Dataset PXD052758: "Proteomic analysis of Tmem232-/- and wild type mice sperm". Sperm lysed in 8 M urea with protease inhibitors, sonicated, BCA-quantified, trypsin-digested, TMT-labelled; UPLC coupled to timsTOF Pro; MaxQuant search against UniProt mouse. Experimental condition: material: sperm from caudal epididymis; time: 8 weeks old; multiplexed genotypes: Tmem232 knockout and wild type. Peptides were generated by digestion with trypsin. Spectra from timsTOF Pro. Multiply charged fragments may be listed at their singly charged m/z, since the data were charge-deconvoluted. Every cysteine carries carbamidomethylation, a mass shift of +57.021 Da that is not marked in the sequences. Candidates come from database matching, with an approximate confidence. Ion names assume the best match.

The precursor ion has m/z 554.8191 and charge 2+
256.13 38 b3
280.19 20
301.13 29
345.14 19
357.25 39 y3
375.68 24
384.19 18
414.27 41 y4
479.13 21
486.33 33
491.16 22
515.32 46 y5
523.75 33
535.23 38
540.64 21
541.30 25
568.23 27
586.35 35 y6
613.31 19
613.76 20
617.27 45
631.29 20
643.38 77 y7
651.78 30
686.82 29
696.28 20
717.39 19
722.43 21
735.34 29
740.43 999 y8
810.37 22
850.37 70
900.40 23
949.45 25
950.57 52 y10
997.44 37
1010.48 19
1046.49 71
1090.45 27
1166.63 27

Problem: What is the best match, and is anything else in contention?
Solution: {"SAPIPGATGPIK": 0.99}

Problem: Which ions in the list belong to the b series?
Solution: b3.

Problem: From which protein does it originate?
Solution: Uncharacterized protein NG8 (NG8, O70357), residues 72 to 83; the same sequence is also encoded elsewhere (other genes: 1).

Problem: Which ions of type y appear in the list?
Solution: y3, y4, y5, y6, y7, y8 and y10.

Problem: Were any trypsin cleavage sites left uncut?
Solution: Count: 0.